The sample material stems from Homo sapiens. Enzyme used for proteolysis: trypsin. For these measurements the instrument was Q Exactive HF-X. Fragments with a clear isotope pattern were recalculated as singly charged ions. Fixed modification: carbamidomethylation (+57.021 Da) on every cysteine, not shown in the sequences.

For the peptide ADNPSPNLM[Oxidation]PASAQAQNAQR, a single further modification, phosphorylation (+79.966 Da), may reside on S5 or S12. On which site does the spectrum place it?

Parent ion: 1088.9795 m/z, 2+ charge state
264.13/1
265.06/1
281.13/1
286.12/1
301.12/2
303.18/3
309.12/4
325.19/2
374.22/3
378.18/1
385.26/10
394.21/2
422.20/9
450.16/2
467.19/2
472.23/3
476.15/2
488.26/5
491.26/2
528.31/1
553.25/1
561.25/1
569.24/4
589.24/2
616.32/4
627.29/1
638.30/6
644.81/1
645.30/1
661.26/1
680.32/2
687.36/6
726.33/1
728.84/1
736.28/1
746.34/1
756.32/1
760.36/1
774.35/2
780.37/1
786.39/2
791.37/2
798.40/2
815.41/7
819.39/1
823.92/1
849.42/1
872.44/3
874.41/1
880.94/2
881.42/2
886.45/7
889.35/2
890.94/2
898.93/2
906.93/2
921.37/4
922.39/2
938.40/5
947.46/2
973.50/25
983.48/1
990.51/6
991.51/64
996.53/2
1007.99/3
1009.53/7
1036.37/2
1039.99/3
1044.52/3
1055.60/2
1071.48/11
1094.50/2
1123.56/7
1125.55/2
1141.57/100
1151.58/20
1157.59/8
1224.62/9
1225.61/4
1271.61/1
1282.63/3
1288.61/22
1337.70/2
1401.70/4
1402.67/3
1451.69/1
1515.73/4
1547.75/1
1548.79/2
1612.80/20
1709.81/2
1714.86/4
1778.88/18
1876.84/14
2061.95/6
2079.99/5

The modification sits at S5, so the peptide is ADNPS[Phospho]PNLM[Oxidation]PASAQAQNAQR. Agreement with y9 at 973.50, y11 at 1141.57 and y12 at 1288.61 is found for S5 but not for S12.

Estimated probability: 0.99
Identified fragments:
  265.06 int(PS[Phospho])
  301.12 b3
  303.18 y2
  325.19 int(PNL)
  374.22 y3
  467.19 b5-H3PO4
  472.23 int(PNLM[Oxidation])
  476.15 int(NPS[Phospho]P)
  488.26 y4
  589.24 int(PS[Phospho]PNL)
  616.32 y5
  644.81 y12++
  687.36 y6
  736.28 int(PS[Phospho]PNLM[Oxidation])
  791.37 b8-H3PO4
  798.40 y7-NH3
  815.41 y7
  886.45 y8
  889.35 b8
  938.40 b9-H3PO4
  973.50 y9
  1039.99 precursor-H3PO4++
  1044.52 y10
  1123.56 y11-H2O
  1141.57 y11
  1224.62 y12-CH4SO
  1288.61 y12
  1337.70 y13-CH4SO
  1401.70 y13
  1515.73 y14
  1548.79 y15-CH4SO
  1612.80 y15
  1778.88 y17-H3PO4
  1876.84 y17